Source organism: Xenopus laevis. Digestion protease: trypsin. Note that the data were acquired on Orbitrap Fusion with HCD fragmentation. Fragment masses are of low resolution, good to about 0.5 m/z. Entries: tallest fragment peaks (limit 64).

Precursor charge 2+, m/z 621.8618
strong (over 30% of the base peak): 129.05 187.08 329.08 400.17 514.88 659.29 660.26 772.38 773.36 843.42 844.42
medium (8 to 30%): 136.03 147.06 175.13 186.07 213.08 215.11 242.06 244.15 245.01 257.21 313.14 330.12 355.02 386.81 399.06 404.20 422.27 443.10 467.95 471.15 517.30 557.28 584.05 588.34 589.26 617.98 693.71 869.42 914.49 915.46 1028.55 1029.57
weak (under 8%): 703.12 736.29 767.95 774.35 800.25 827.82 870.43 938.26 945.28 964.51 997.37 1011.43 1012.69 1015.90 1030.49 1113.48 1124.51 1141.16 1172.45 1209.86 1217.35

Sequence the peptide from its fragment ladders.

The 2+ precursor ion, m/z 621.8618, has neutral mass 1241.709 Da.

y ladder, starting at 19.018 for water plus a proton, read from the C-terminus:
y1 175.13: +156.11 = R
y3 404.20: +229.07 = a gap that fits D + N, or K/Q + T (order open)
y4 517.30: +113.10 = L/I
y5 588.34: +71.04 = A
y6 659.29: +70.95 = A
y7 772.38: +113.09 = L/I
y8 843.42: +71.04 = A
y9 914.49: +71.07 = A
y10 1028.55: +114.06 = N
Going from the last y ion to the whole peptide (MH+): 214.17 = a gap that fits D + V, or L/I + T (order open)

b series (read from the N-terminus; start 1.007, a proton):
b2 215.11: +214.10 = a gap that fits D + V, or L/I + T (order open)
b3 329.08: +113.97 = N
b4 400.17: +71.09 = A
b5 471.15: +70.98 = A
b6 584.05: +112.90 = L/I

Reading, N- to C-terminus: [gap 214.10]NAALAAL[gap 229.07]R (unresolved stretches are given as masses). Any L could be I.

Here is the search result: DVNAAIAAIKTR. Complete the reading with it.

- DV: calculated 214.095, observed 214.10
- KT: calculated 229.143, observed 229.07
Whole peptide: calculated 1241.709 Da, measured 1241.709.

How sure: 99%
What each peak is:
175.13,y1
404.20,y3
517.30,y4
588.34,y5
659.29,y6
772.38,y7
386.81,y7²⁺
843.42,y8
422.27,y8²⁺
914.49,y9
1028.55,y10
514.88,y10²⁺
215.11,b2
329.08,b3
400.17,b4
471.15,b5
584.05,b6
1011.43,y10-NH3
187.08,a2
443.10,a5
660.26,y6 M+1
773.36,y7 M+1
844.42,y8 M+1
915.46,y9 M+1
1029.57,y10 M+1